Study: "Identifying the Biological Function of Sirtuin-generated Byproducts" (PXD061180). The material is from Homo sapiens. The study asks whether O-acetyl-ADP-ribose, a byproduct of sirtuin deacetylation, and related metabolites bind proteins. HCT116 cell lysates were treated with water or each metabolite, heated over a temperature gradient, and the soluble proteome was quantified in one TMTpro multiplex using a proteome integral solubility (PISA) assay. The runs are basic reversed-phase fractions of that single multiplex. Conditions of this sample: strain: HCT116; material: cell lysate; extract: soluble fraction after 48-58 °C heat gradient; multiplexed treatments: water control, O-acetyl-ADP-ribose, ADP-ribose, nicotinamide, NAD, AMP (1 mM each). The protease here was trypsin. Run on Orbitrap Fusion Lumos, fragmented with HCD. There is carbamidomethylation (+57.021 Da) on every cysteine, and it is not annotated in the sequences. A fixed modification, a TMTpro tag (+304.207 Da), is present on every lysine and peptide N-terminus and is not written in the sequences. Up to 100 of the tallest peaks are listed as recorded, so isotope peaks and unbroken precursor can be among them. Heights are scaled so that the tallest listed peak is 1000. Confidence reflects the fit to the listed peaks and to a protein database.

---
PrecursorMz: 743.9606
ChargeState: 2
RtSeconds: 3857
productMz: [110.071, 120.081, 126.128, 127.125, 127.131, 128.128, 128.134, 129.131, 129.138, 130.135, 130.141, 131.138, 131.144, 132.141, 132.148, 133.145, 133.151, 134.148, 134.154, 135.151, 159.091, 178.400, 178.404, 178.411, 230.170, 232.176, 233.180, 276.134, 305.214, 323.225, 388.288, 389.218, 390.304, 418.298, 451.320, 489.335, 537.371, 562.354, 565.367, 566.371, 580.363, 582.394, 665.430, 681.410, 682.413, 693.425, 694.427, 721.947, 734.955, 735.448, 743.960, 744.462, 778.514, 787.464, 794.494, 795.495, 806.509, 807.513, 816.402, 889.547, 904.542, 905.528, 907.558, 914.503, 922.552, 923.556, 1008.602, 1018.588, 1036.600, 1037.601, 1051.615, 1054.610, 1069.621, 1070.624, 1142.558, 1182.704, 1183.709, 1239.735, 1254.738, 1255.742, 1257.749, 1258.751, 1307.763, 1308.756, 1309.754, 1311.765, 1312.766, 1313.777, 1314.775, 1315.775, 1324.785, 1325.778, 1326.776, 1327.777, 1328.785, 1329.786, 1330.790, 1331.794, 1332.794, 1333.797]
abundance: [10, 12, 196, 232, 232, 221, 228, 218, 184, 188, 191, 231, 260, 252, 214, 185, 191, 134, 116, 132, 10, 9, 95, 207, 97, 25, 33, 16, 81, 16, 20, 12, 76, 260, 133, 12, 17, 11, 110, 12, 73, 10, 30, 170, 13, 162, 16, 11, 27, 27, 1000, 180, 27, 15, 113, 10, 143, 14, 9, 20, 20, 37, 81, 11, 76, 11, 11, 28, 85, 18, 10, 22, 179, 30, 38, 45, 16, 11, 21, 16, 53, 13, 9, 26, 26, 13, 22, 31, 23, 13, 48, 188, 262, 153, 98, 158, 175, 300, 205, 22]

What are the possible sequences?
LFQLTEK
Estimated confidence: 99%

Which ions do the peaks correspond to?
imm F	120.081
reporter	126.128
reporter	127.125
reporter	127.131
reporter	128.128
reporter	128.134
reporter	129.131
reporter	129.138
reporter	130.135
reporter	130.141
reporter	131.138
reporter	131.144
reporter	132.141
reporter	132.148
reporter	133.145
reporter	133.151
reporter	134.148
reporter	134.154
reporter	135.151
internal FQ	276.134
intact tag	305.214
internal FQL	389.218
a1	390.304
b1	418.298
y1	451.320
a2	537.371
y2-H2O	562.354
b2	565.367
b2 isotope	566.371
y2	580.363
a3	665.430
y3	681.410
y3 isotope	682.413
b3	693.425
b3 isotope	694.427
precursor-H2O++	734.955
precursor-NH3++	735.448
precursor++	743.960
precursor++ isotope	744.462
a4	778.514
y4	794.494
y4 isotope	795.495
b4	806.509
b4 isotope	807.513
b5-H2O	889.547
y5-H2O	904.542
y5-NH3	905.528
b5	907.558
y5	922.552
y5 isotope	923.556
a6	1008.602
b6-H2O	1018.588
b6	1036.600
b6 isotope	1037.601
y6-H2O	1051.615
y6	1069.621
y6 isotope	1070.624

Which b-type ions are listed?
b1, b2, b3, b4, b5 and b6.